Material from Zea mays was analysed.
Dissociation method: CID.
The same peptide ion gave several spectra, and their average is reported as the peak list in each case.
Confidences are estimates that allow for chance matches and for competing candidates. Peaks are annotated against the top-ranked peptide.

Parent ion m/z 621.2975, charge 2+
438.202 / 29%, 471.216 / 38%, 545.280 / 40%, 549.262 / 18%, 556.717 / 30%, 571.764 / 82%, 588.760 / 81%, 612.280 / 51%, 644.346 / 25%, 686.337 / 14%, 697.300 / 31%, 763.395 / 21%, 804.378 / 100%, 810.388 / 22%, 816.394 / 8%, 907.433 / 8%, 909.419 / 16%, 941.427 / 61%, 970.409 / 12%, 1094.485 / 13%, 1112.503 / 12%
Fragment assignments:
545.280: y4+
644.346: y5+ +V
804.378: y6+ +C[+57.0215]
941.427: y7+ +H
471.216: y7++
549.262: y9++ +GV
438.202: b5+
697.300: b7+ +C[+57.0215]V
810.388: b8+ +L
970.409: b9+ +C[+57.0215]
612.280: prec-H2O++
Possible sequences:
1) GSGVHC[+57.0215]VLC[+57.0215]PR (almost certain)
Modified residues: carbamidomethylation on C6 and carbamidomethylation on C9
Molecular formula: C50H84N18O15S2
Calculated monoisotopic mass: 1240.5805 Da